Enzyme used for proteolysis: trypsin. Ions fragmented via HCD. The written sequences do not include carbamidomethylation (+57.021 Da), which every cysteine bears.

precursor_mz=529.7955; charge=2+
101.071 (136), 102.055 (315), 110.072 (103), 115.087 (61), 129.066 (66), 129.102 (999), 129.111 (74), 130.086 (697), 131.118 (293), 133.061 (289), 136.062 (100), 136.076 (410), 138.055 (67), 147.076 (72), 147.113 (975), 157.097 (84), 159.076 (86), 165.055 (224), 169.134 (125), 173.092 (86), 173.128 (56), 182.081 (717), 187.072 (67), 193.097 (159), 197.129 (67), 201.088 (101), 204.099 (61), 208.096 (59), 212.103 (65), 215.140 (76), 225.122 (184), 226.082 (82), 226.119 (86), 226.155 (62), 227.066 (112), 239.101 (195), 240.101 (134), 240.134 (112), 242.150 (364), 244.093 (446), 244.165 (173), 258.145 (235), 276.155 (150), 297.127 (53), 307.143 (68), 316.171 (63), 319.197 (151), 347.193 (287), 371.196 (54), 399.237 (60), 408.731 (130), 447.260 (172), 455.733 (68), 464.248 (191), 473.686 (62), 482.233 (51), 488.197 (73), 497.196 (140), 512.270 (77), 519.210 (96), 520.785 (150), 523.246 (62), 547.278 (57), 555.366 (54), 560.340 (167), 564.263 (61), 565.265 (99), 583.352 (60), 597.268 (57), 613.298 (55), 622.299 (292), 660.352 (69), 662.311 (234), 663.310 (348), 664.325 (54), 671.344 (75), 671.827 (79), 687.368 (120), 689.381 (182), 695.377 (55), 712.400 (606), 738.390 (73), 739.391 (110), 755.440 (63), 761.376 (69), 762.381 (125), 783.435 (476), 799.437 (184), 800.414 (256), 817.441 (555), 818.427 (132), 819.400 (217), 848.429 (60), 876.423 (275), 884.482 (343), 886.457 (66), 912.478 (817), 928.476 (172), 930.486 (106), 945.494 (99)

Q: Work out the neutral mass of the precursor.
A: 1057.576 Da = 2 × (m/z − 1.00728).

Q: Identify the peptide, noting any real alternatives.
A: LERLAEAEK (0.99)

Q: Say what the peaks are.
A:
129.10  y1-H2O
147.11  y1
912.48  b8
130.09  y1-NH3
712.40  b6
783.44  b7
884.48  a8
102.06  Imm-E
347.19  y3
258.15  y2-H2O
464.25  y8-H2O^2
799.44  y7-NH3
225.12  b2-H2O
928.48  y8-NH3
276.16  y2
520.79  precursor-H2O^2
408.73  y7^2
945.49  y8
215.14  a2
660.35  y6
755.44  a7
583.35  b5
399.24  b3
547.28  y5
695.38  b6-NH3

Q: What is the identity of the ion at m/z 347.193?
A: m/z 347.193 = y3; the last 3 residues (AEK), charge 1+.

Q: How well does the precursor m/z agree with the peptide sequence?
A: The calculated m/z equals 529.7957; accordingly, the error equals -0.3 ppm.

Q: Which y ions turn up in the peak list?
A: y1, y2, y3, y5, y6, y7 and y8.